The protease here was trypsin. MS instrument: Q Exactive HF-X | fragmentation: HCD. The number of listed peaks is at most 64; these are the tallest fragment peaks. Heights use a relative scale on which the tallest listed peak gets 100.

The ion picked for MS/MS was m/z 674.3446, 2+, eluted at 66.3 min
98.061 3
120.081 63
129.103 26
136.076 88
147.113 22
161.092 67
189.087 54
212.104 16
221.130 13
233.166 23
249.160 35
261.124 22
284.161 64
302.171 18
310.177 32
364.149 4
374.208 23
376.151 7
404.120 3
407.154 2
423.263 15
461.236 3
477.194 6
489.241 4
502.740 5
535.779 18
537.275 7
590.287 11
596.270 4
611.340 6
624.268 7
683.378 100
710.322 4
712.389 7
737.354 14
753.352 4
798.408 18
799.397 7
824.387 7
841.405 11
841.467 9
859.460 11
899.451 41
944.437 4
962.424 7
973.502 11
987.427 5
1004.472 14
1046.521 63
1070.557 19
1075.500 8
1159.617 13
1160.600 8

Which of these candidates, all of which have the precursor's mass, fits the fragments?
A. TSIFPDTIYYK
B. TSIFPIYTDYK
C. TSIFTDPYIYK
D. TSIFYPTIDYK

It is C, TSIFTDPYIYK. The matched b and y ions number 7 for A, 7 for B, 9 for C and 7 for D.

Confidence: near certain
Peaks accounted for:
120.081 → F immonium
129.103 → y1-H2O
136.076 → Y immonium
147.113 → y1
161.092 → a2
189.087 → b2
261.124 → int PY
284.161 → b3-H2O
302.171 → b3
310.177 → y2
364.149 → int FTD
374.208 → int PYI
376.151 → int DPY
423.263 → y3
537.275 → int PYIY
683.378 → y5
798.408 → y6
899.451 → y7
1046.521 → y8